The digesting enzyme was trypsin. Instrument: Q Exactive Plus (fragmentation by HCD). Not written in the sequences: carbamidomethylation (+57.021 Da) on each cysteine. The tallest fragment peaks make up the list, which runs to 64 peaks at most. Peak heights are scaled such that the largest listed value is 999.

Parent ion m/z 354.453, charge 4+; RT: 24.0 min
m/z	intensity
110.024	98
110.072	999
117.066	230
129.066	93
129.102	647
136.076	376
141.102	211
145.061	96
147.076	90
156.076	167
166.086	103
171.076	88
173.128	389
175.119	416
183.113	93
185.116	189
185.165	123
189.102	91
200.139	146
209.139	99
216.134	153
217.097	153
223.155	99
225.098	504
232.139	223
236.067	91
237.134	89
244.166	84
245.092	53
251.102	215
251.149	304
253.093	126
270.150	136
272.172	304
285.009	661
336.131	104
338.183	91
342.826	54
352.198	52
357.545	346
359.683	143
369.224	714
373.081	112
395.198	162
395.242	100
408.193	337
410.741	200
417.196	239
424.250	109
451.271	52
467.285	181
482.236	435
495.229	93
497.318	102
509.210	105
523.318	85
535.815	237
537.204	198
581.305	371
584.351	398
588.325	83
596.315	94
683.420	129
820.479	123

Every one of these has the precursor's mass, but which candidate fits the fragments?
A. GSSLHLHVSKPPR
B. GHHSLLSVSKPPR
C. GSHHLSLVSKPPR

Answer: A
Matching b and y ions: 16 for A, 7 for B and 9 for C.

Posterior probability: 0.99
Peaks accounted for: 175.119 (y1); 272.172 (y2); 369.224 (y3); 185.116 (y3++); 497.318 (y4); 584.351 (y5); 683.420 (y6); 820.479 (y7); 410.741 (y7++); 467.285 (y8++); 535.815 (y9++); 357.545 (y9+++); 395.242 (y10+++); 424.250 (y11+++); 145.061 (b2); 482.236 (b5); 352.198 (y3-NH3); 117.066 (a2); 209.139 (internal-HV-CO); 216.134 (internal-SK); 223.155 (internal-LH-CO); 237.134 (internal-HV); 251.149 (internal-LH); 338.183 (internal-SLH); 110.072 (H immonium)